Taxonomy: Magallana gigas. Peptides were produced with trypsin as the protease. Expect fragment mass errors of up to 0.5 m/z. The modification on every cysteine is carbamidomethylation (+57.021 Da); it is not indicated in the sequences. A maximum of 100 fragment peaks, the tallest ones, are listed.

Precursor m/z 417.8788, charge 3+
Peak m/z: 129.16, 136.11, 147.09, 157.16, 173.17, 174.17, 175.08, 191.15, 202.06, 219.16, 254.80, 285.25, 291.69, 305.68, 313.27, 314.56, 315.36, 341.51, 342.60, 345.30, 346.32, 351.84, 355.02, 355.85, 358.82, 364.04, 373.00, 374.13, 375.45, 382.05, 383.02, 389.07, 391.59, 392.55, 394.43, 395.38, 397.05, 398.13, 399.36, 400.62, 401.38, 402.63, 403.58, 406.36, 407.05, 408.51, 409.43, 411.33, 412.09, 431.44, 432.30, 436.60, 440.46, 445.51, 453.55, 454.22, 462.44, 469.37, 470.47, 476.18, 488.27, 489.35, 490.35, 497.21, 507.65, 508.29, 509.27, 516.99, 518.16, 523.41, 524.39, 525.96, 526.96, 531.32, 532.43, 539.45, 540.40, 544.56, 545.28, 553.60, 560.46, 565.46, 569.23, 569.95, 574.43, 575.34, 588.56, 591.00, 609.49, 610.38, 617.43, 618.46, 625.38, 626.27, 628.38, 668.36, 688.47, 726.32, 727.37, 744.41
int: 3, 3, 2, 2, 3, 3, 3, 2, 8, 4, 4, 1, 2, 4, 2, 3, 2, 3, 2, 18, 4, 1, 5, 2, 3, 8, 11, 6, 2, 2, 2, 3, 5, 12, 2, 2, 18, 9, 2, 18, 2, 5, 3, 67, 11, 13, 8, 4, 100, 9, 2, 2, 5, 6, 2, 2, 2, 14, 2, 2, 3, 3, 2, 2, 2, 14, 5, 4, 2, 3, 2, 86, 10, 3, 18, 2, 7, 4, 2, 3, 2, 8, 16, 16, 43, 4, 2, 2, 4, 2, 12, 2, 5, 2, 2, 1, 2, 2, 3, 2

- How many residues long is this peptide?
  Number of residues: 11.

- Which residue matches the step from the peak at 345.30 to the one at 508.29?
  The peaks are 162.99 apart, matching tyrosine (Y) with residue mass 163.06.

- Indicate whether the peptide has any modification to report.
  None.

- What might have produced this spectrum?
  1) NSLKDGEYPTK [very strong]

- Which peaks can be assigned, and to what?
  136.11 → immonium Y
202.06 → b2
345.30 → y3
373.00 → b7^2
412.09 → p-18^3
469.37 → y8^2
508.29 → y4
509.27 → y4 iso1
525.96 → y9^2
569.23 → y10^2